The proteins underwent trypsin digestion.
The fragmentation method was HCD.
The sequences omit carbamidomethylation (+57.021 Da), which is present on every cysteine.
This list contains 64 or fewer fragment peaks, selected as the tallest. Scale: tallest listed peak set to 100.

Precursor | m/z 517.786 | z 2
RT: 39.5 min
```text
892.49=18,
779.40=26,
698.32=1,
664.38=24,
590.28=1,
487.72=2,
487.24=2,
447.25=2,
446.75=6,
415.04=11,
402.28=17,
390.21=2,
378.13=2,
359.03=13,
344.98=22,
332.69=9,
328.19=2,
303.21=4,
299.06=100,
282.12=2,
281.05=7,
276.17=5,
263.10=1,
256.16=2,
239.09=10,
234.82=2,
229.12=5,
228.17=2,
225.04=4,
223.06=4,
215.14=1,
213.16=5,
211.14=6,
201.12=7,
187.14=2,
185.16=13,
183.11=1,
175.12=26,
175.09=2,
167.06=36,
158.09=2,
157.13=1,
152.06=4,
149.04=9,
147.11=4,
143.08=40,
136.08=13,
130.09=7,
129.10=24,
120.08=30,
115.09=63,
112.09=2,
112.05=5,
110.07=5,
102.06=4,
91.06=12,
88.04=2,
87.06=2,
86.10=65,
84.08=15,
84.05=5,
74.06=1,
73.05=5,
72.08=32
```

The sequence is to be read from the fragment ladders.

Precursor m/z 517.786 at 2+ works out to 1033.557 Da neutral mass.

Stepping through the y ions from the C-terminus, beginning from water plus a proton (19.018):
y1 175.12: +156.10 = R
y2 303.21: +128.09 = K
y3 402.28: +99.07 = V
y5 664.38: +262.10 = possibly D + F, or M + M
y6 779.40: +115.02 = D
y7 892.49: +113.09 = L/I
MH+ exceeds the last y ion by 142.07, corresponding to perhaps A + A

Stepping through the b ions from the N-terminus, beginning from a proton (1.007):
b? 143.08: +142.07 = perhaps A + A
b? 256.16: +113.08 = L/I

That gives <gap 142.07>LD<gap 262.10>VKR; these steps do not settle the rest. Any L could be I.

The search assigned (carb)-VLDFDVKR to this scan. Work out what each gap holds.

142.07 Da is (carb)-V, whose residues add up to 142.074.
262.10 Da is FD, whose residues add up to 262.095.
Whole peptide: calculated 1033.556 Da, measured 1033.557.

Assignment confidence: 99%
Ion assignments:
ion	m/z
y1	175.12
y2	303.21
y3	402.28
y5	664.38
y5++	332.69
y6	779.40
y6++	390.21
y7	892.49
y7++	446.75
b1	143.08
b2	256.16
y1-NH3	158.09
a1	115.09
a2	228.17
int LD-CO	201.12
int LD	229.12
int DF	263.10
int DFD	378.13
imm(V)	72.08
imm(K-NH3)	84.08
imm(L/I)	86.10
imm(D)	88.04
imm(R-NH3)	112.09
imm(F)	120.08